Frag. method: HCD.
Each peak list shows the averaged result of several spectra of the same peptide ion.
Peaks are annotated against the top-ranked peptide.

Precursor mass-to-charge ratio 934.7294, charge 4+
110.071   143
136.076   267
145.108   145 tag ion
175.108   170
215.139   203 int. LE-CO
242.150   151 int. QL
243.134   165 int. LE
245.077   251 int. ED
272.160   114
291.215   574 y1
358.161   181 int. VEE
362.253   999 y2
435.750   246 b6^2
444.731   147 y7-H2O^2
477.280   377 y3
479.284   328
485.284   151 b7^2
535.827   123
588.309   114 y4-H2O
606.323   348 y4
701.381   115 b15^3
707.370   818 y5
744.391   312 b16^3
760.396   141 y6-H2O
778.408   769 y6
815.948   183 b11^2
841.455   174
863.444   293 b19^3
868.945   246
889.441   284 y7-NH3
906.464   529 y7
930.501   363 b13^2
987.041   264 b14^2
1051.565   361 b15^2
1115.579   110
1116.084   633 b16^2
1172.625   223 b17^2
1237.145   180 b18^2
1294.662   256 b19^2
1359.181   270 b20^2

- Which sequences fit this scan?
  [iTRAQ4plex]-RALEQQVEEMK[iTRAQ4plex]TQLEELEDELQATEDAK[iTRAQ4plex], probability 0.99

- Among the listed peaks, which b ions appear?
  b6, b7, b11, b13, b14, b15, b16, b17, b18, b19 and b20.

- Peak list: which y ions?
  y1, y2, y3, y4, y5, y6 and y7.

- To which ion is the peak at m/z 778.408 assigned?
  The signal at m/z 778.408 corresponds to y6, namely the last 6 residues (ATEDAK), charge 1+.